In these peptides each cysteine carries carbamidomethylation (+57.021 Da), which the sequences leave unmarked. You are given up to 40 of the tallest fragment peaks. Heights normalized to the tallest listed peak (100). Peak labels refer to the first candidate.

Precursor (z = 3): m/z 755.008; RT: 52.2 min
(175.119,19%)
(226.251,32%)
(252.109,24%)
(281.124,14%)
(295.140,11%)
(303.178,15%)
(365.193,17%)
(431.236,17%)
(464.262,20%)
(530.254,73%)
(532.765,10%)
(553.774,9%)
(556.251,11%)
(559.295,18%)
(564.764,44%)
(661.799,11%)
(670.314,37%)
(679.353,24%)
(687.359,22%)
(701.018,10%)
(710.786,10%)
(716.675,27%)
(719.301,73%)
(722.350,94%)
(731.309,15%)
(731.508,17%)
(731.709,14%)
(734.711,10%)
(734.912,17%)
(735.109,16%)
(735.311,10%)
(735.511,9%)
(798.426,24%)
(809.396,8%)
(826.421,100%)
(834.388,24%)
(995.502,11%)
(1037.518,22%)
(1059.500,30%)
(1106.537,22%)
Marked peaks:
175.119  y1+ +R
303.178  y2+ +Q
431.236  y3+ +Q
559.295  y4+ +Q
687.359  y5+ +Q
834.388  y6+ +M[+15.9949]
1059.500  y8+ +PQ
530.254  y8++
719.301  y11++ +PNS[+79.9663]
252.109  b2+ +HN
365.193  b3+ +L
464.262  b4+ +V
679.353  b7+ +TGG
826.421  b8+ +F
1037.518  b10+ +PN
995.502  y8-CH4SO+
564.764  y9-H3PO4++
710.786  y11-NH3++
809.396  b8-NH3+
1106.537  b11-H3PO4+
553.774  b11-H3PO4++
798.426  a8+
722.350  p-H3PO4+++
Ranking:
- HNLVTGGFPNS[+79.9663]PQM[+15.9949]QQQQR 99%
Matched intensity: 73%
Bond coverage: 13 of 18
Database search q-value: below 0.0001
Precursor neutral mass: 2262.002 Da
Order taken from the database: H1-N2, T5-G7, P9-N10, P12-Q13

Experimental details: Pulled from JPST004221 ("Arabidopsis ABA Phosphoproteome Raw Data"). Sample source (organism): Arabidopsis thaliana. The sample: strain: Col-0; genotype: wild type; material: root; treatment: abscisic acid (ABA); dose: 50 µM; time: 0 min; extract: phosphopeptide enrichment (HAMMOC). The digest was prepared with trypsin. Acquisition details: instrument Q Exactive, fragmentation HCD.